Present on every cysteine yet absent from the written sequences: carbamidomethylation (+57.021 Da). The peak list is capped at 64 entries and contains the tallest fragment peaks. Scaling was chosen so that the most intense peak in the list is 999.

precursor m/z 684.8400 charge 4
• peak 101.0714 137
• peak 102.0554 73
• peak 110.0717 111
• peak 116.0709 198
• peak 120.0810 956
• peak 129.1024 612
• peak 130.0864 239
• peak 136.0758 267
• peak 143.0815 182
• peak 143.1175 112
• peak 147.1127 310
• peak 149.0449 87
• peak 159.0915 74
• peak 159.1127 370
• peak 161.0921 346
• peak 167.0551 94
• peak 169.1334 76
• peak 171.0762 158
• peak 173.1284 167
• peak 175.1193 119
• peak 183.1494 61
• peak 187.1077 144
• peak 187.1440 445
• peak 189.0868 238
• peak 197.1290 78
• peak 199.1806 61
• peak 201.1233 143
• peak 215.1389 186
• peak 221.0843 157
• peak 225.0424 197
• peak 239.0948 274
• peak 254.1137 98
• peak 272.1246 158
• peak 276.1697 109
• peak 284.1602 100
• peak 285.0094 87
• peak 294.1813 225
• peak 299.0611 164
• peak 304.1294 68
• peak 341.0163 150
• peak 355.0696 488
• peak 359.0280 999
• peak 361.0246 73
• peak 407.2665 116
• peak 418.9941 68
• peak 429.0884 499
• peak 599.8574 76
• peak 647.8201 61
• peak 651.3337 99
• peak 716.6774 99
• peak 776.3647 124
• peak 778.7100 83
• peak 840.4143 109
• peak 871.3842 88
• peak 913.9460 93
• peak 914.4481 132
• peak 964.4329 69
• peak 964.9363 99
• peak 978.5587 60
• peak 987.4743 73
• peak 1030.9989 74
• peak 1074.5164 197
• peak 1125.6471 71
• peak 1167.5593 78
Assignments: 147.1127 is y1 +K | 294.1813 is y2 +F | 407.2665 is y3 +L | 651.3337 is y5 +ED | 647.8201 is y11^2+ | 776.3647 is y13^2+ +QE | 840.4143 is y14^2+ +K | 913.9460 is y15^2+ +F | 987.4743 is y16^2+ +F | 1030.9989 is y17^2+ +S | 1074.5164 is y18^2+ +S | 716.6774 is y18^3+ | 1167.5593 is y20^2+ +SV | 778.7100 is y20^3+ | 189.0868 is b2 +TS | 129.1024 is y1-H2O | 130.0864 is y1-NH3 | 276.1697 is y2-H2O | 171.0762 is b2-H2O | 272.1246 is b3-H2O | 161.0921 is a2 | 101.0714 is imm Q | 102.0554 is imm E | 120.0810 is imm F | 914.4481 is y15^2+ iso1
Top candidate: TSTLSVSSFFKQEGDRLSDEDLFK
Chance of being right: 99%
Runners-up: none close
Mods: none
Elemental formula: C120H186N30O43
Calculated monoisotopic mass: 2735.3290 Da
Precursor mass error: +0.7 ppm
Backbone bonds with an ion: 13 of 23
From protein: Dedicator of cytokinesis protein 8 (DOCK8, Q8NF50)
Order not fixed by the main ion series: T1-S2, T3-L4, S5-V6, Q12-E13, G14-D19, E20-D21

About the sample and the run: Derived from Homo sapiens. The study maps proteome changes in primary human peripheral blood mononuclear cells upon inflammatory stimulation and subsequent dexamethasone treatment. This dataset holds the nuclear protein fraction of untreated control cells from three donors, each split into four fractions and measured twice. Recorded for this sample: material: peripheral blood mononuclear cells; treatment: untreated control; extract: nuclear proteins; method: Q Exactive LC-MS/MS. The protease here was trypsin. Precursors were fragmented using HCD.